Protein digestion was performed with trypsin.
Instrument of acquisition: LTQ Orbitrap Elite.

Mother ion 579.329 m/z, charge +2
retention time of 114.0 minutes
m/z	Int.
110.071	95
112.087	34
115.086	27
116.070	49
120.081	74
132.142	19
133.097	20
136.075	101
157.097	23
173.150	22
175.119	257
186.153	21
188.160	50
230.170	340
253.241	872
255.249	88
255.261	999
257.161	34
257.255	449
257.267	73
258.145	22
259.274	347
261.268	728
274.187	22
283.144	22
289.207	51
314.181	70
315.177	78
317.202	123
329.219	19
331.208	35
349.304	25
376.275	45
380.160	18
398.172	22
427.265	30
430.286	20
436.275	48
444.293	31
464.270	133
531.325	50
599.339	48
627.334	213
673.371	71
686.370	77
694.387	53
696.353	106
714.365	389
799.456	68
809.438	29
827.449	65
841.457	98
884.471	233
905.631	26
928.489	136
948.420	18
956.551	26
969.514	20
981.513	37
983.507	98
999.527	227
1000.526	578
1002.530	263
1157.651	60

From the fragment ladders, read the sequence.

Precursor m/z = 579.329, charge = 2+, neutral mass = 1156.643 Da.

Reading from the C-terminal end, the y series starts at water plus a proton (19.018):
y1 175.119: +156.101 = R
y2 274.187: +99.068 = V
y3 331.208: +57.021 = G
y4 444.293: +113.085 = L/I
y5 531.325: +87.032 = S
y6 694.387: +163.062 = Y
y7 841.457: +147.070 = F
How far from the last y ion to MH+? 316.19 = S with the terminal +229.16

Reading from the N-terminal end, the b series starts at a proton (1.007):
b1 317.202: +316.195 = S with the terminal +229.16
b2 464.270: +147.068 = F
b3 627.334: +163.064 = Y
b4 714.365: +87.031 = S
b5 827.449: +113.084 = L/I
b6 884.471: +57.022 = G
What remains between the final b ion and the whole peptide (MH+, less water)? 255.17 = a gap that could be R + V

The peptide (+229.16)-SFYSLGVR is the match, with a theoretical mass of 1156.644 Da. The steps do not tell L from I, so the letters chosen there are not shown by the ladders.

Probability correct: 99%
Ion assignments:
mz,ion
112.09,immonium R-NH3
120.08,immonium F
136.08,immonium Y
175.12,y1
230.17,intact tag
257.16,y2-NH3
258.15,internal SLG
274.19,y2
289.21,a1
314.18,y3-NH3
317.20,b1
331.21,y3
380.16,internal FYS-H2O
398.17,internal FYS
427.27,y4-NH3
436.28,a2
444.29,y4
464.27,b2
531.33,y5
599.34,a3
627.33,b3
686.37,a4
694.39,y6
696.35,b4-H2O
714.37,b4
799.46,a5
809.44,b5-H2O
827.45,b5
841.46,y7
884.47,b6
1157.65,parent